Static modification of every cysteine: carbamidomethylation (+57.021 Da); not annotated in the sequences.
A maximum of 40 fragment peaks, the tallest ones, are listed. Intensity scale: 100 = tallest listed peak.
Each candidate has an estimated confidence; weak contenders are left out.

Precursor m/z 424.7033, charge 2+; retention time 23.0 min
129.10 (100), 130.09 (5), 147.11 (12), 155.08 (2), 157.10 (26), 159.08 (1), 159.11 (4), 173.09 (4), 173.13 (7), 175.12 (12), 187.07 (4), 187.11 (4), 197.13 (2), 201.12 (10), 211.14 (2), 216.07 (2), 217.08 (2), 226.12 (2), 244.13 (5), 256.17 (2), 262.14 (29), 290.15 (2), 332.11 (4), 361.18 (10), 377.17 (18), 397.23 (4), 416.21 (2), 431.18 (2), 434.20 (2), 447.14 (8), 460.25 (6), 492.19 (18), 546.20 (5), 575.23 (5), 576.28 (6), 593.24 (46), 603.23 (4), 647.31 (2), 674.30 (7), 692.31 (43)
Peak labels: a2 = 129.10 | y5 = 593.24 | y6 = 692.31 | y2 = 262.14 | b2 = 157.10 | y4 = 492.19 | y3 = 377.17 | y1 = 147.11 | VT internal = 201.12 | TDDD internal = 447.14 | VT-CO internal = 173.13 | y6-H2O = 674.30 | y5-H2O = 575.23 | y2-H2O = 244.13 | y1-NH3 = 130.09 | TDD internal = 332.11 | VTDD internal = 431.18 | TD internal = 217.08 | b3 = 256.17
Top candidate: GVVTDDDK, probability 99%
Calculated monoisotopic mass: 847.3923 Da
Explained intensity: 82%
Cleavages seen: 6 of 7
Order taken from the database: G1-V2

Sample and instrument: Enzyme used for proteolysis: trypsin. The peptides were measured on Q Exactive HF.